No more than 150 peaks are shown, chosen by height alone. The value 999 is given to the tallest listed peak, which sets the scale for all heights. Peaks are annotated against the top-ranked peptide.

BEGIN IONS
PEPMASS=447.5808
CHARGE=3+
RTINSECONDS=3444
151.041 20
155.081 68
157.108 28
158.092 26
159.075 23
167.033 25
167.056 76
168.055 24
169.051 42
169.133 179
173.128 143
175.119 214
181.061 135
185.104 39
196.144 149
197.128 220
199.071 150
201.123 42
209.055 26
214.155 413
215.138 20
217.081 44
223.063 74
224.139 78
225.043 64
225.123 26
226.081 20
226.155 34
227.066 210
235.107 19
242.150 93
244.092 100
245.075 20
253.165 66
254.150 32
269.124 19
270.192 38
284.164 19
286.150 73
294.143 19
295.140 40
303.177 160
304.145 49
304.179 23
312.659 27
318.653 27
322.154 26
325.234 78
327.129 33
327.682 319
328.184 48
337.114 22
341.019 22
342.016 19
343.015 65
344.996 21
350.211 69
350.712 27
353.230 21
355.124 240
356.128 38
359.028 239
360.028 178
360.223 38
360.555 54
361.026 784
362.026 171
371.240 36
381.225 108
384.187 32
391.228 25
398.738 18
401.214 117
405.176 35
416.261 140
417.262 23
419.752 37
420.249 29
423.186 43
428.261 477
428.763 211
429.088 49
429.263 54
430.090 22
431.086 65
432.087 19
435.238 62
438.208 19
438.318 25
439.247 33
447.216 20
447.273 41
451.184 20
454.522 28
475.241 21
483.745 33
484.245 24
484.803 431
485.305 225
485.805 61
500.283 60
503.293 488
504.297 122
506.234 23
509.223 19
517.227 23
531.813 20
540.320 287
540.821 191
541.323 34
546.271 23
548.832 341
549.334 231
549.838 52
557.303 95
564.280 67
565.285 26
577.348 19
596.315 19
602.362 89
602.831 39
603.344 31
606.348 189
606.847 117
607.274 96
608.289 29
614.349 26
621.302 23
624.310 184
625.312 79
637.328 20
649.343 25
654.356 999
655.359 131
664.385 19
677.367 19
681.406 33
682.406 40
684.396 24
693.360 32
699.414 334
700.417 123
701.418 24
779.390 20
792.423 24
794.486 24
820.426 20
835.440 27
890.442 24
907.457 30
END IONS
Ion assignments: 175.119 y1 +R, 303.177 y2 +Q, 416.261 y3 +I, 503.293 y4 +S, 602.362 y5 +V, 699.414 y6 +P, 350.211 y6++, 428.261 y7++ +R, 484.803 y8++ +L, 548.832 y9++ +Q, 606.348 y10++ +D, 245.075 b2 +ED, 157.108 y1-H2O, 158.092 y1-NH3, 286.150 y2-NH3, 681.406 y6-H2O, 419.752 y7-NH3++, 540.320 y9-NH3++, 227.066 b2-H2O, 355.124 b3-H2O, 624.310 b5-H2O, 312.659 b5-H2O++, 820.426 b7-H2O, 907.457 b8-H2O, 217.081 a2, 353.230 internal-RPV, 304.179 y2 iso1, 350.712 y6++ iso1, 356.128 b3-H2O iso1, 417.262 y3 iso1, 428.763 y7++ iso1, 429.263 y7++ iso2, 485.305 y8++ iso1, 485.805 y8++ iso2, 504.297 y4 iso1, 540.821 y9-NH3++ iso1, 541.323 y9-NH3++ iso2, 549.334 y9++ iso1, 549.838 y9++ iso2, 606.847 y10++ iso1, 625.312 b5-H2O iso1, 700.417 y6 iso1, 701.418 y6 iso2
Matches:
#1 EDQLRPVSIQR (almost certain)
Modified residues: none | Protein: Ribonuclease PH (rph, O67069) | Position in protein: 8-18 | Precursor neutral mass: 1339.721 Da | Stretches of unproven order: none
Likely also present: QIPGVPER (2+, m/z 448.25): 242.150 b2, 401.214 y3, 500.283 y4, 557.303 y5, 654.356 y6

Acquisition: In terms of species, the sample is from Aquifex aeolicus. The sample: strain: VF5; material: cells; medium: SME mineral medium with thiosulfate under H2/CO2; time: late exponential phase; extract: total protein extract (5% SDS), S-Trap digestion. The protease here was trypsin. The mass spectrometer used was Q Exactive, with HCD as the fragmentation method.